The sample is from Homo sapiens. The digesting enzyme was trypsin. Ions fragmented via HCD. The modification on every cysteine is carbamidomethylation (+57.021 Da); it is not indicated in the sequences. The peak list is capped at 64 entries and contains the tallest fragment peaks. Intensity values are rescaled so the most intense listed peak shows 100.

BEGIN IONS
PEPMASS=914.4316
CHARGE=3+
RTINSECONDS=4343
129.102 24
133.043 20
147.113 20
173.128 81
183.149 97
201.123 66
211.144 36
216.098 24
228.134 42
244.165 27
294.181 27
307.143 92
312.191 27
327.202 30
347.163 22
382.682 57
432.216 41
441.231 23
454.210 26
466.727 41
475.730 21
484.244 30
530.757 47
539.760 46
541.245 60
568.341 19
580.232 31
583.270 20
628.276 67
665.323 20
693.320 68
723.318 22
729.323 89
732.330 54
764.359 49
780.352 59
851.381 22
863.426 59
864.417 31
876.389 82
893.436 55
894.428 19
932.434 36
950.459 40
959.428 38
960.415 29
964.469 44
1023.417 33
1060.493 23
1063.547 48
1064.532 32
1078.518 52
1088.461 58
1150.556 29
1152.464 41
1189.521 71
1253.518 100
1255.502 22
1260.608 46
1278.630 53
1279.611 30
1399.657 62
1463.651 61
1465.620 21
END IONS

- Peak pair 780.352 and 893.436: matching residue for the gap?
  It works out to 113.084, which fits leucine or isoleucine (L/I) (residue mass 113.084).

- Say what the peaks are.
  129.102 y(1)-H2O | 133.043 immonium C(cam) | 147.113 y(1) | 173.128 a(2) | 183.149 PL-CO internal | 201.123 b(2) | 211.144 PL internal | 216.098 SQ internal | 294.181 PLT-H2O internal | 307.143 y(2) | 312.191 PLT internal | 441.231 PLTE internal | 454.210 y(3) | 541.245 y(4) | 580.232 PEDTH internal | 628.276 y(5) | 693.320 PEDTHL internal | 723.318 y(12)-H2O^2+ | 729.323 y(6) | 732.330 y(12)^2+ | 780.352 b(7) | 876.389 y(7) | 893.436 b(8) | 959.428 y(8)-CH4SO | 964.469 b(9) | 1023.417 y(8) | 1063.547 b(10) | 1152.464 y(9) | 1189.521 y(10)-CH4SO | 1253.518 y(10) | 1260.608 b(12)-H2O | 1278.630 b(12) | 1399.657 y(12)-CH4SO | 1463.651 y(12)

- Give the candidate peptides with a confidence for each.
  ISPEDTHLAVSQPLTEM[Oxidation]FTSSFCK
Confidence: 0.99
Competing matches: none

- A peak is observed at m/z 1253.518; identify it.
  At m/z 1253.518 the ion is y(10), which denotes the last 10 residues (TEMFTSSFCK), charge 1+.

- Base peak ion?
  mz=1253.518; ion=y(10); description=the last 10 residues (TEMFTSSFCK), charge 1+

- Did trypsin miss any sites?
  No missed cleavages.